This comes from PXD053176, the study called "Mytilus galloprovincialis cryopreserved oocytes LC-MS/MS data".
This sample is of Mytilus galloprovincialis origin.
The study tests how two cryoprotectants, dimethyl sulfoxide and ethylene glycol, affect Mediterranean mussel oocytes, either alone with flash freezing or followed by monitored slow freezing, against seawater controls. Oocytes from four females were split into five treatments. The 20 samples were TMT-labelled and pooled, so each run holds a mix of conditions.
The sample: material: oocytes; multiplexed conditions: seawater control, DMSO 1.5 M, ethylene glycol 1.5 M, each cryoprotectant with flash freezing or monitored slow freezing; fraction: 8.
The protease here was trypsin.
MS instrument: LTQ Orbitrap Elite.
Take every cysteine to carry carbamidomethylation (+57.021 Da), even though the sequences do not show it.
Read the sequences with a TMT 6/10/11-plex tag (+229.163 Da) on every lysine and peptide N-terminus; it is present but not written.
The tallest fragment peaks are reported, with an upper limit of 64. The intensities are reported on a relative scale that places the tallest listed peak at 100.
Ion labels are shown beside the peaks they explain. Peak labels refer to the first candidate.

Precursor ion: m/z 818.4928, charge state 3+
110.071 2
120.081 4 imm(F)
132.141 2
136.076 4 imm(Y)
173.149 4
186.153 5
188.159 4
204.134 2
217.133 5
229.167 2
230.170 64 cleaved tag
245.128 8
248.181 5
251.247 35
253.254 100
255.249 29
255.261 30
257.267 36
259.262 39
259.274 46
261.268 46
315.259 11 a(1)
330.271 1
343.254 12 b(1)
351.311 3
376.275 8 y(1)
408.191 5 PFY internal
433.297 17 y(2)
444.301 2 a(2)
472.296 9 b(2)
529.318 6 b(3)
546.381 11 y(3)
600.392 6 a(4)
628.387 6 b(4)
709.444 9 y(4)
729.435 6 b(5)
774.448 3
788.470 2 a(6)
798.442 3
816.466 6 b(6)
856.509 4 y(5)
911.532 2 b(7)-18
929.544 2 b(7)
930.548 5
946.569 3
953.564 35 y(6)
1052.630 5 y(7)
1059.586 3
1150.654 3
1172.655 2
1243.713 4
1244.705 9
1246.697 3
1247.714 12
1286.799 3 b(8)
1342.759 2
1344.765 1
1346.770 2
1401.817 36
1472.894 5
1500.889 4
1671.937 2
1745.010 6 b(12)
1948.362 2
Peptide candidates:
1. IEGVTSLKDVPFYLGK (99%)
PTMs: only the fixed ones
Monoisotopic mass: 2452.4550 Da
Source protein: Large ribosomal subunit protein eL33 (MGAL_10B075712, A0A8B6D618)
Position in protein: 40-55
Order not fixed by the main ion series: none